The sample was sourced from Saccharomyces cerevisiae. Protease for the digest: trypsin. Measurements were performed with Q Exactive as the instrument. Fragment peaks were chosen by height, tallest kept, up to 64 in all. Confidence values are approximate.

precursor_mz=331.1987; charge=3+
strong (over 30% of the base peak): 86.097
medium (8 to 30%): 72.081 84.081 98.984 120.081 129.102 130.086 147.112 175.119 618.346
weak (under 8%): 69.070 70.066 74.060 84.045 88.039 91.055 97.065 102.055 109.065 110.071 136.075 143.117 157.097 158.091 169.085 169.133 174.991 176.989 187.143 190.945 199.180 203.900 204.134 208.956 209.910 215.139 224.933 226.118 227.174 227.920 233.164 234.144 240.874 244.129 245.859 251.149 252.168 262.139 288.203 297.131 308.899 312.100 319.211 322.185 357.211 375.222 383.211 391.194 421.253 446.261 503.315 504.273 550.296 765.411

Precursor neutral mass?
M = (m/z − 1.00728) × 3 = 990.574 Da.

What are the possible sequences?
ILFDKIDK, 0.99

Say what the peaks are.
147.11 → y1
74.06 → y1++
262.14 → y2
375.22 → y3
503.32 → y4
252.17 → y4++
618.35 → y5
765.41 → y6
383.21 → y6++
227.17 → b2
129.10 → y1-H2O
130.09 → y1-NH3
244.13 → y2-H2O
357.21 → y3-H2O
199.18 → a2
391.19 → int. FDK
84.08 → immonium K-NH3
86.10 → immonium L/I
88.04 → immonium D
120.08 → immonium F

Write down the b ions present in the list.
b2.